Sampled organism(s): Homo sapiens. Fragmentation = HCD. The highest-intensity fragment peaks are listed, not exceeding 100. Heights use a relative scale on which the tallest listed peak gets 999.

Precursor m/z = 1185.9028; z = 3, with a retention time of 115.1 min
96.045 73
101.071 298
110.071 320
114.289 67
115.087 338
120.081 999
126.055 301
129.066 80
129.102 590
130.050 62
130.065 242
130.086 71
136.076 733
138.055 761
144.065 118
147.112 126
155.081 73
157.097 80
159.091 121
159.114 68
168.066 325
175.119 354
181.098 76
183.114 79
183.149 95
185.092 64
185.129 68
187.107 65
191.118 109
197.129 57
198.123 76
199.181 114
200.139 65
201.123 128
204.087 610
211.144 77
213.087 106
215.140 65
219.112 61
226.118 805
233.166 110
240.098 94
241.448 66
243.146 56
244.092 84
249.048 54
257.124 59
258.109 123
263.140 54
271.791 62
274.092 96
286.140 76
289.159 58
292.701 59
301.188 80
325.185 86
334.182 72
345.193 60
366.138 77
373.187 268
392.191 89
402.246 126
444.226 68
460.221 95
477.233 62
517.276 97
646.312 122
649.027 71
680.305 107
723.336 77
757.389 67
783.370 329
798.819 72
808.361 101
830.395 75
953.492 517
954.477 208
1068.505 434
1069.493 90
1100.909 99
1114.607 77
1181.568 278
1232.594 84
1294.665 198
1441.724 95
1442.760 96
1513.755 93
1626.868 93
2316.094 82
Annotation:
mz,ion
101.071,immonium Q
110.071,immonium H
120.081,immonium F
136.076,immonium Y
175.119,y1
198.123,b2-H2O
286.140,int. LDG
289.159,y2
392.191,y6^2
402.246,y3
517.276,y4
646.312,y5
783.370,y6
953.492,y8
1068.505,y9
1181.568,y10
1294.665,y11
1441.724,y12
Plausible peptides:
1. SKASQFTGYAQHDAQEFM[+15.9949]AFLLDGLHEDLNR - 0.90
Explained intensity: 36%
From protein: Ubiquitin carboxyl-terminal hydrolase 19 (USP19, O94966)
Position in protein: 576-606
Taxon: Homo sapiens
Observed mass: 3554.687 Da